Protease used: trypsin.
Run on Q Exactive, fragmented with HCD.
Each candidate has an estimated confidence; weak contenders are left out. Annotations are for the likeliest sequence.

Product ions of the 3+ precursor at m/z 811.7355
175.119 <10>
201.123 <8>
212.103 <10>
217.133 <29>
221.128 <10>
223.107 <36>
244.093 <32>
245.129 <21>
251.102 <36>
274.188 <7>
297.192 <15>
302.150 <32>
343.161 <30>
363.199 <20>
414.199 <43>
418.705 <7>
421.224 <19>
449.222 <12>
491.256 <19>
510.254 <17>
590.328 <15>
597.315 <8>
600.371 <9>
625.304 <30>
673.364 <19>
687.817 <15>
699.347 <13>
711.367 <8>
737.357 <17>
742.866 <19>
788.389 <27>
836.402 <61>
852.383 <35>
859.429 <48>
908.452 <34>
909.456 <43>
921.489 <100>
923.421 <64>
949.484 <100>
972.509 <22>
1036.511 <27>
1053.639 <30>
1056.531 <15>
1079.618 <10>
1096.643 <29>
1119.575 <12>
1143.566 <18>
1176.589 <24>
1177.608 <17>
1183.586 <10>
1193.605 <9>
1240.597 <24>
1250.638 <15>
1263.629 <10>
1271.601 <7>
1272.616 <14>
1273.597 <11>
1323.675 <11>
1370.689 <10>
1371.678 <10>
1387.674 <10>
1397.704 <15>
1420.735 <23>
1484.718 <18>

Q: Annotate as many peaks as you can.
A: y1 = 175.119, PGG internal = 212.103, PFG internal = 302.150, y3 = 363.199, b9++ = 418.705, PFGF internal = 449.222, y4 = 491.256, y9-NH3++ = 510.254, y5 = 590.328, b12++ = 597.315, b6 = 625.304, y6-CH4SO = 673.364, b14++ = 699.347, y6 = 737.357, y13++ = 742.866, y7-CH4SO = 788.389, b9 = 836.402, y7 = 852.383, y8-CH4SO = 859.429, a10 = 921.489, y8 = 923.421, b10 = 949.484, y9-CH4SO = 972.509, y9 = 1036.511, y10-CH4SO = 1119.575, b12-NH3 = 1176.589, y10 = 1183.586, b12 = 1193.605, y11 = 1240.597, b13 = 1250.638, y12-CH4SO = 1323.675, y12 = 1387.674, b14 = 1397.704, y13 = 1484.718

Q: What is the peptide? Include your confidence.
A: ARGPNEPGGIPFGFLADM[+15.9949]VQSTR (99%)

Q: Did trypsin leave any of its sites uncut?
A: The peptide has 1, after R2.